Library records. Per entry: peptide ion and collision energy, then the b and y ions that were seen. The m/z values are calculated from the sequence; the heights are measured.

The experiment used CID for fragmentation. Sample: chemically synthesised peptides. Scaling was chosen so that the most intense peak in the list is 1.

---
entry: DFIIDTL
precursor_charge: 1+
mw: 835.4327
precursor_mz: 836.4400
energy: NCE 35
data:
- mz: 263.1026
  intensity: 0.08
  annotation: "b2"
- mz: 348.1765
  intensity: 0.02
  annotation: "y3"
- mz: 376.1867
  intensity: 0.30
  annotation: "b3"
- mz: 461.2606
  intensity: 0.11
  annotation: "y4"
- mz: 489.2708
  intensity: 0.25
  annotation: "b4"
- mz: 574.3447
  intensity: 0.08
  annotation: "y5"
- mz: 604.2977
  intensity: 0.18
  annotation: "b5"
- mz: 705.3454
  intensity: 1.00
  annotation: "b6"

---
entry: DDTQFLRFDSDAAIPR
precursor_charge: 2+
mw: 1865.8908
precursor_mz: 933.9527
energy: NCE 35
data:
- mz: 272.1717
  intensity: 0.02
  annotation: "y2"
- mz: 456.2929
  intensity: 0.01
  annotation: "y4"
- mz: 527.3300
  intensity: 0.37
  annotation: "y5"
- mz: 569.7618
  intensity: 0.02
  annotation: "b9++"
- mz: 630.8384
  intensity: 0.01
  annotation: "y11++"
- mz: 670.7913
  intensity: 0.01
  annotation: "b11++"
- mz: 704.3726
  intensity: 0.04
  annotation: "y12++"
- mz: 729.3890
  intensity: 0.18
  annotation: "y7"
- mz: 768.4019
  intensity: 0.02
  annotation: "y13++"
- mz: 818.9257
  intensity: 1.00
  annotation: "y14++"
- mz: 844.4159
  intensity: 0.04
  annotation: "y8"
- mz: 846.8969
  intensity: 0.02
  annotation: "b15++"
- mz: 876.4210
  intensity: 0.34
  annotation: "b7"
- mz: 991.4843
  intensity: 0.04
  annotation: "y9"
- mz: 1023.4894
  intensity: 0.02
  annotation: "b8"
- mz: 1138.5164
  intensity: 0.18
  annotation: "b9"
- mz: 1225.5483
  intensity: 0.03
  annotation: "b10"
- mz: 1340.5753
  intensity: 0.32
  annotation: "b11"
- mz: 1482.6495
  intensity: 0.03
  annotation: "b13"
- mz: 1595.7336
  intensity: 0.05
  annotation: "b14"

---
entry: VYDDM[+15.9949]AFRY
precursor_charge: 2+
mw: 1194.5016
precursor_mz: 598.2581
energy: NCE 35
data:
- mz: 182.0812
  intensity: 0.04
  annotation: "y1"
- mz: 263.1390
  intensity: 0.21
  annotation: "b2"
- mz: 278.6476
  intensity: 0.02
  annotation: "y4++"
- mz: 338.1823
  intensity: 0.49
  annotation: "y2"
- mz: 352.1653
  intensity: 0.01
  annotation: "y5++"
- mz: 378.1660
  intensity: 0.11
  annotation: "b3"
- mz: 409.6787
  intensity: 0.13
  annotation: "y6++"
- mz: 467.1922
  intensity: 0.06
  annotation: "y7++"
- mz: 485.2507
  intensity: 0.24
  annotation: "y3"
- mz: 493.1929
  intensity: 0.22
  annotation: "b4"
- mz: 507.7211
  intensity: 0.73
  annotation: "b8++"
- mz: 548.7239
  intensity: 0.26
  annotation: "y8++"
- mz: 556.2878
  intensity: 0.17
  annotation: "y4"
- mz: 640.2283
  intensity: 0.06
  annotation: "b5"
- mz: 703.3232
  intensity: 0.13
  annotation: "y5"
- mz: 711.2654
  intensity: 0.07
  annotation: "b6"
- mz: 818.3502
  intensity: 0.17
  annotation: "y6"
- mz: 858.3339
  intensity: 0.18
  annotation: "b7"
- mz: 933.3771
  intensity: 1.00
  annotation: "y7"
- mz: 1014.4349
  intensity: 0.13
  annotation: "b8"
- mz: 1096.4404
  intensity: 0.07
  annotation: "y8"

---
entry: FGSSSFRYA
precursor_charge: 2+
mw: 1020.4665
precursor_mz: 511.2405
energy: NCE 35
data:
- mz: 205.0972
  intensity: 0.44
  annotation: "b2"
- mz: 253.1183
  intensity: 0.16
  annotation: "y2"
- mz: 278.6476
  intensity: 0.06
  annotation: "y4++"
- mz: 292.1292
  intensity: 0.31
  annotation: "b3"
- mz: 322.1635
  intensity: 0.04
  annotation: "y5++"
- mz: 365.6796
  intensity: 0.06
  annotation: "y6++"
- mz: 379.1612
  intensity: 0.19
  annotation: "b4"
- mz: 385.1850
  intensity: 0.09
  annotation: "b7++"
- mz: 409.2194
  intensity: 0.44
  annotation: "y3"
- mz: 437.7063
  intensity: 0.33
  annotation: "y8++"
- mz: 466.1932
  intensity: 0.29
  annotation: "b5"
- mz: 466.7167
  intensity: 0.89
  annotation: "b8++"
- mz: 556.2878
  intensity: 0.96
  annotation: "y4"
- mz: 613.2617
  intensity: 0.11
  annotation: "b6"
- mz: 643.3198
  intensity: 1.00
  annotation: "y5"
- mz: 730.3519
  intensity: 0.66
  annotation: "y6"
- mz: 769.3628
  intensity: 0.31
  annotation: "b7"
- mz: 817.3839
  intensity: 0.90
  annotation: "y7"
- mz: 874.4053
  intensity: 0.36
  annotation: "y8"
- mz: 932.4261
  intensity: 0.03
  annotation: "b8"

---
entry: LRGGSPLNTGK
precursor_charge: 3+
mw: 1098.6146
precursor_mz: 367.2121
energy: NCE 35
data:
- mz: 147.1128
  intensity: 0.01
  annotation: "y1"
- mz: 204.1343
  intensity: 0.02
  annotation: "y2"
- mz: 210.1161
  intensity: 0.05
  annotation: "y4++"
- mz: 236.1373
  intensity: 0.07
  annotation: "b5++"
- mz: 284.6637
  intensity: 0.86
  annotation: "b6++"
- mz: 305.1819
  intensity: 0.09
  annotation: "y3"
- mz: 315.1845
  intensity: 0.92
  annotation: "y6++"
- mz: 327.2139
  intensity: 0.61
  annotation: "b3"
- mz: 341.2057
  intensity: 0.71
  annotation: "b7++"
- mz: 358.7005
  intensity: 0.01
  annotation: "y7++"
- mz: 384.2354
  intensity: 0.02
  annotation: "b4"
- mz: 398.2272
  intensity: 0.10
  annotation: "b8++"
- mz: 419.2249
  intensity: 1.00
  annotation: "y4"
- mz: 448.7511
  intensity: 0.04
  annotation: "b9++"
- mz: 471.2674
  intensity: 0.46
  annotation: "b5"
- mz: 477.2618
  intensity: 0.01
  annotation: "b10++"
- mz: 493.7725
  intensity: 0.02
  annotation: "y10++"
- mz: 532.3090
  intensity: 0.16
  annotation: "y5"
- mz: 568.3202
  intensity: 0.03
  annotation: "b6"
- mz: 629.3617
  intensity: 0.07
  annotation: "y6"
- mz: 681.4042
  intensity: 0.03
  annotation: "b7"

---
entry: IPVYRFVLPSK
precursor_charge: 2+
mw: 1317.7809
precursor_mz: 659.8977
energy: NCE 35
data:
- mz: 211.1441
  intensity: 0.03
  annotation: "b2"
- mz: 234.1448
  intensity: 0.03
  annotation: "y2"
- mz: 310.2125
  intensity: 0.02
  annotation: "b3"
- mz: 315.1921
  intensity: 0.03
  annotation: "b5++"
- mz: 331.1976
  intensity: 0.35
  annotation: "y3"
- mz: 345.7129
  intensity: 0.02
  annotation: "y6++"
- mz: 388.7263
  intensity: 0.01
  annotation: "b6++"
- mz: 438.2605
  intensity: 0.09
  annotation: "b7++"
- mz: 444.2816
  intensity: 0.23
  annotation: "y4"
- mz: 473.2758
  intensity: 0.05
  annotation: "b4"
- mz: 494.8026
  intensity: 0.06
  annotation: "b8++"
- mz: 505.2951
  intensity: 0.04
  annotation: "y8++"
- mz: 543.3501
  intensity: 0.18
  annotation: "y5"
- mz: 554.8293
  intensity: 0.11
  annotation: "y9++"
- mz: 586.8450
  intensity: 0.15
  annotation: "b10++"
- mz: 603.3557
  intensity: 0.87
  annotation: "y10++"
- mz: 629.3770
  intensity: 0.47
  annotation: "b5"
- mz: 690.4185
  intensity: 0.01
  annotation: "y6"
- mz: 776.4454
  intensity: 0.05
  annotation: "b6"
- mz: 846.5196
  intensity: 0.08
  annotation: "y7"
- mz: 875.5138
  intensity: 0.54
  annotation: "b7"
- mz: 988.5978
  intensity: 1.00
  annotation: "b8"
- mz: 1009.5829
  intensity: 0.11
  annotation: "y8"
- mz: 1108.6514
  intensity: 0.07
  annotation: "y9"
- mz: 1172.6826
  intensity: 0.10
  annotation: "b10"
- mz: 1205.7041
  intensity: 0.04
  annotation: "y10"

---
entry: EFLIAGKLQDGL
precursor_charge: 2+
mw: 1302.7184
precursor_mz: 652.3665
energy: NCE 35
data:
- mz: 277.1183
  intensity: 0.09
  annotation: "b2"
- mz: 304.1503
  intensity: 0.06
  annotation: "y3"
- mz: 390.2024
  intensity: 0.23
  annotation: "b3"
- mz: 432.2089
  intensity: 0.05
  annotation: "y4"
- mz: 457.7689
  intensity: 0.11
  annotation: "y9++"
- mz: 503.2864
  intensity: 0.19
  annotation: "b4"
- mz: 514.3110
  intensity: 0.05
  annotation: "y10++"
- mz: 545.2930
  intensity: 0.08
  annotation: "y5"
- mz: 558.3084
  intensity: 0.11
  annotation: "b10++"
- mz: 574.3235
  intensity: 0.30
  annotation: "b5"
- mz: 586.8192
  intensity: 0.13
  annotation: "b11++"
- mz: 587.8452
  intensity: 0.47
  annotation: "y11++"
- mz: 631.3450
  intensity: 0.05
  annotation: "b6"
- mz: 673.3879
  intensity: 0.07
  annotation: "y6"
- mz: 730.4094
  intensity: 0.83
  annotation: "y7"
- mz: 759.4399
  intensity: 0.06
  annotation: "b7"
- mz: 801.4465
  intensity: 1.00
  annotation: "y8"
- mz: 872.5240
  intensity: 0.07
  annotation: "b8"
- mz: 914.5306
  intensity: 0.32
  annotation: "y9"
- mz: 1000.5826
  intensity: 0.18
  annotation: "b9"
- mz: 1027.6146
  intensity: 0.09
  annotation: "y10"
- mz: 1115.6095
  intensity: 0.03
  annotation: "b10"
- mz: 1172.6310
  intensity: 0.02
  annotation: "b11"

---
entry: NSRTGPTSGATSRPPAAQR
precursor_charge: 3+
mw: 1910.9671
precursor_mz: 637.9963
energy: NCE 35
data:
- mz: 303.1775
  intensity: 0.01
  annotation: "y2"
- mz: 320.1823
  intensity: 0.10
  annotation: "y6++"
- mz: 357.6801
  intensity: 0.01
  annotation: "b7++"
- mz: 358.1833
  intensity: 0.10
  annotation: "b3"
- mz: 374.2146
  intensity: 0.03
  annotation: "y3"
- mz: 398.2328
  intensity: 0.03
  annotation: "y7++"
- mz: 429.7068
  intensity: 0.01
  annotation: "b9++"
- mz: 441.7488
  intensity: 0.06
  annotation: "y8++"
- mz: 445.2518
  intensity: 0.03
  annotation: "y4"
- mz: 459.2310
  intensity: 0.04
  annotation: "b4"
- mz: 465.2254
  intensity: 0.08
  annotation: "b10++"
- mz: 492.2727
  intensity: 0.04
  annotation: "y9++"
- mz: 515.7493
  intensity: 0.03
  annotation: "b11++"
- mz: 516.2525
  intensity: 0.04
  annotation: "b5"
- mz: 527.7913
  intensity: 0.04
  annotation: "y10++"
- mz: 542.3045
  intensity: 0.12
  annotation: "y5"
- mz: 556.3020
  intensity: 0.11
  annotation: "y11++"
- mz: 599.8180
  intensity: 0.15
  annotation: "y12++"
- mz: 613.3052
  intensity: 0.06
  annotation: "b6"
- mz: 639.3573
  intensity: 0.01
  annotation: "y6"
- mz: 650.3419
  intensity: 0.03
  annotation: "y13++"
- mz: 698.8682
  intensity: 0.29
  annotation: "y14++"
- mz: 714.3529
  intensity: 0.07
  annotation: "b7"
- mz: 727.3790
  intensity: 0.62
  annotation: "y15++"
- mz: 769.8871
  intensity: 0.17
  annotation: "b16++"
- mz: 777.9028
  intensity: 1.00
  annotation: "y16++"
- mz: 801.3849
  intensity: 0.04
  annotation: "b8"
- mz: 805.4057
  intensity: 0.33
  annotation: "b17++"
- mz: 855.9534
  intensity: 0.31
  annotation: "y17++"
- mz: 858.4064
  intensity: 0.08
  annotation: "b9"
- mz: 869.4350
  intensity: 0.92
  annotation: "b18++"
- mz: 882.4904
  intensity: 0.03
  annotation: "y8"
- mz: 929.4435
  intensity: 0.14
  annotation: "b10"
- mz: 1030.4912
  intensity: 0.06
  annotation: "b11"
- mz: 1117.5232
  intensity: 0.03
  annotation: "b12"

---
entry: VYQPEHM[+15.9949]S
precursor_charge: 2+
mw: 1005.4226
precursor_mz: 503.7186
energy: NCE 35
data:
- mz: 263.1390
  intensity: 0.26
  annotation: "b2"
- mz: 372.6527
  intensity: 0.13
  annotation: "y6++"
- mz: 390.1442
  intensity: 0.04
  annotation: "y3"
- mz: 391.1976
  intensity: 0.49
  annotation: "b3"
- mz: 451.1973
  intensity: 0.04
  annotation: "b7++"
- mz: 454.1844
  intensity: 0.07
  annotation: "y7++"
- mz: 616.2396
  intensity: 1.00
  annotation: "y5"
- mz: 617.2930
  intensity: 0.31
  annotation: "b5"
- mz: 744.2981
  intensity: 0.29
  annotation: "y6"
- mz: 907.3615
  intensity: 0.02
  annotation: "y7"

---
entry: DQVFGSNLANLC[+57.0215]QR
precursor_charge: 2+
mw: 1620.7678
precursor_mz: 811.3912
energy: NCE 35
data:
- mz: 244.0928
  intensity: 0.09
  annotation: "b2"
- mz: 303.1775
  intensity: 0.08
  annotation: "y2"
- mz: 343.1612
  intensity: 0.20
  annotation: "b3"
- mz: 463.2082
  intensity: 0.67
  annotation: "y3"
- mz: 490.2296
  intensity: 0.09
  annotation: "b4"
- mz: 547.2511
  intensity: 0.04
  annotation: "b5"
- mz: 576.2922
  intensity: 0.37
  annotation: "y4"
- mz: 634.2831
  intensity: 0.06
  annotation: "b6"
- mz: 640.3142
  intensity: 0.28
  annotation: "y11++"
- mz: 690.3351
  intensity: 1.00
  annotation: "y5"
- mz: 748.3260
  intensity: 0.07
  annotation: "b7"
- mz: 753.8777
  intensity: 0.06
  annotation: "y13++"
- mz: 761.3723
  intensity: 0.62
  annotation: "y6"
- mz: 861.4101
  intensity: 0.29
  annotation: "b8"
- mz: 874.4564
  intensity: 0.20
  annotation: "y7"
- mz: 932.4472
  intensity: 0.22
  annotation: "b9"
- mz: 988.4993
  intensity: 0.22
  annotation: "y8"
- mz: 1046.4901
  intensity: 0.14
  annotation: "b10"
- mz: 1075.5312
  intensity: 0.14
  annotation: "y9"
- mz: 1132.5527
  intensity: 0.51
  annotation: "y10"
- mz: 1159.5742
  intensity: 0.39
  annotation: "b11"
- mz: 1279.6212
  intensity: 0.40
  annotation: "y11"
- mz: 1319.6049
  intensity: 0.07
  annotation: "b12"
- mz: 1378.6896
  intensity: 0.05
  annotation: "y12"
- mz: 1447.6635
  intensity: 0.07
  annotation: "b13"

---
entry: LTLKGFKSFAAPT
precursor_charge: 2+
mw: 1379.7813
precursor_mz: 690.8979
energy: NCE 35
data:
- mz: 215.1390
  intensity: 0.01
  annotation: "b2"
- mz: 217.1183
  intensity: 0.25
  annotation: "y2"
- mz: 288.1554
  intensity: 0.04
  annotation: "y3"
- mz: 438.2711
  intensity: 0.01
  annotation: "b8++"
- mz: 456.3181
  intensity: 0.03
  annotation: "b4"
- mz: 463.2425
  intensity: 0.01
  annotation: "y9++"
- mz: 506.2609
  intensity: 0.02
  annotation: "y5"
- mz: 513.3395
  intensity: 0.02
  annotation: "b5"
- mz: 527.2900
  intensity: 0.06
  annotation: "y10++"
- mz: 582.8424
  intensity: 0.12
  annotation: "b11++"
- mz: 583.8320
  intensity: 0.10
  annotation: "y11++"
- mz: 593.2930
  intensity: 0.02
  annotation: "y6"
- mz: 631.3688
  intensity: 0.19
  annotation: "b12++"
- mz: 634.3559
  intensity: 0.04
  annotation: "y12++"
- mz: 660.4079
  intensity: 0.16
  annotation: "b6"
- mz: 721.3879
  intensity: 0.05
  annotation: "y7"
- mz: 788.5029
  intensity: 0.06
  annotation: "b7"
- mz: 868.4564
  intensity: 0.03
  annotation: "y8"
- mz: 875.5349
  intensity: 0.01
  annotation: "b8"
- mz: 925.4778
  intensity: 0.28
  annotation: "y9"
- mz: 1022.6033
  intensity: 0.05
  annotation: "b9"
- mz: 1053.5728
  intensity: 0.06
  annotation: "y10"
- mz: 1093.6405
  intensity: 0.15
  annotation: "b10"
- mz: 1164.6776
  intensity: 1.00
  annotation: "b11"
- mz: 1166.6569
  intensity: 0.05
  annotation: "y11"

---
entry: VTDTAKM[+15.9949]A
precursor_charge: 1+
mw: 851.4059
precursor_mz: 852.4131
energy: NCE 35
data:
- mz: 316.1503
  intensity: 0.04
  annotation: "b3"
- mz: 365.1853
  intensity: 0.26
  annotation: "y3"
- mz: 417.1980
  intensity: 0.09
  annotation: "b4"
- mz: 436.2224
  intensity: 0.12
  annotation: "y4"
- mz: 488.2351
  intensity: 0.86
  annotation: "b5"
- mz: 537.2701
  intensity: 0.28
  annotation: "y5"
- mz: 616.3301
  intensity: 0.54
  annotation: "b6"
- mz: 652.2971
  intensity: 0.21
  annotation: "y6"
- mz: 753.3447
  intensity: 0.03
  annotation: "y7"
- mz: 763.3655
  intensity: 1.00
  annotation: "b7"

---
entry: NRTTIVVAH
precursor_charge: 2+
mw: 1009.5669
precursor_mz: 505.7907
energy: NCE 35
data:
- mz: 156.0768
  intensity: 0.33
  annotation: "y1"
- mz: 227.1139
  intensity: 0.23
  annotation: "y2"
- mz: 326.1823
  intensity: 0.11
  annotation: "y3"
- mz: 343.2032
  intensity: 0.03
  annotation: "b6++"
- mz: 392.7374
  intensity: 0.08
  annotation: "b7++"
- mz: 425.2507
  intensity: 0.08
  annotation: "y4"
- mz: 428.2560
  intensity: 0.05
  annotation: "b8++"
- mz: 448.7693
  intensity: 0.02
  annotation: "y8++"
- mz: 473.2467
  intensity: 0.04
  annotation: "b4"
- mz: 586.3307
  intensity: 0.08
  annotation: "b5"
- mz: 639.3824
  intensity: 0.01
  annotation: "y6"
- mz: 685.3992
  intensity: 0.23
  annotation: "b6"
- mz: 740.4301
  intensity: 0.03
  annotation: "y7"
- mz: 784.4676
  intensity: 0.45
  annotation: "b7"
- mz: 855.5047
  intensity: 1.00
  annotation: "b8"